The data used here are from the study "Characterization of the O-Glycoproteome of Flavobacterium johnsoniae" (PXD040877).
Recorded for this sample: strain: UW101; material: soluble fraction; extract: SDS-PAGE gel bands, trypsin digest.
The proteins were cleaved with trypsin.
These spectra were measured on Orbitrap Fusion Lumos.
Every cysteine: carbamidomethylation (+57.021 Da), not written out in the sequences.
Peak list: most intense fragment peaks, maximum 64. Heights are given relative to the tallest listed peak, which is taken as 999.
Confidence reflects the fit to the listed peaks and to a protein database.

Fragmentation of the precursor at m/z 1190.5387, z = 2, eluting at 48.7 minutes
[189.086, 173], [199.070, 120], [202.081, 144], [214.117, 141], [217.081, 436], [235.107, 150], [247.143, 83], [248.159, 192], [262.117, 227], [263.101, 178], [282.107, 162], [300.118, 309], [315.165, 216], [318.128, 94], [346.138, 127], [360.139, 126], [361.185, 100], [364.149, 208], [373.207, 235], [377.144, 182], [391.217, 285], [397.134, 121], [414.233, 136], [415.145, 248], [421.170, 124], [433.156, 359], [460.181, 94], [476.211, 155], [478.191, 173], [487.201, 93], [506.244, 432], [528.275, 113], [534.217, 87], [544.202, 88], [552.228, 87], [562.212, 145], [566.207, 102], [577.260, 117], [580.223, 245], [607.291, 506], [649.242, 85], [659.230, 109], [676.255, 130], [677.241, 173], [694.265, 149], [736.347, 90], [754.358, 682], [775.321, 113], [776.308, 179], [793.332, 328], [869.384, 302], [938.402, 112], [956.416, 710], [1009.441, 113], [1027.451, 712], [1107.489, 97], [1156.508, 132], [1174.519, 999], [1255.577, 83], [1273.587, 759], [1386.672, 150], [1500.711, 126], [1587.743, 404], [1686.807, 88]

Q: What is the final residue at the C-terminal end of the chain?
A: K = lysine.

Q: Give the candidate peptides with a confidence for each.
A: DTTDFNVSNIVFASDFTDE(me)TK
Certainty: 90%

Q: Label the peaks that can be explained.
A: a2 at 189.086 | b2-18 at 199.070 | int SN at 202.081 | int NV at 214.117 | b2 at 217.081 | int DF-28 at 235.107 | int VF at 247.143 | y2 at 248.159 | int FN at 262.117 | int DF at 263.101 | b3-18 at 300.118 | int SNI at 315.165 | b3 at 318.128 | int TDF-18 at 346.138 | int TDE(me) at 360.139 | int FNV at 361.185 | int TDF at 364.149 | y3-18 at 373.207 | int DFN at 377.144 | y3 at 391.217 | int VSNI at 414.233 | b4-18 at 415.145 | int FASD at 421.170 | b4 at 433.156 | int DFNV at 476.211 | int TDFN at 478.191 | y4 at 506.244 | a5 at 552.228 | b5-18 at 562.212 | b5 at 580.223 | y5 at 607.291 | b6-18 at 676.255 | b6-17 at 677.241 | b6 at 694.265 | y6-18 at 736.347 | y6 at 754.358 | b7-18 at 775.321 | b7-17 at 776.308 | b7 at 793.332 | y7 at 869.384 | y8-18 at 938.402 | y8 at 956.416 | y9-18 at 1009.441 | y9 at 1027.451 | b10 at 1107.489 | y10-18 at 1156.508 | y10 at 1174.519 | y11-18 at 1255.577 | y11 at 1273.587 | y12 at 1386.672 | y13 at 1500.711 | y14 at 1587.743 | y15 at 1686.807

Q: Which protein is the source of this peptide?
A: UspA domain protein (Fjoh_1627, A5FJF6), residues 143 to 163.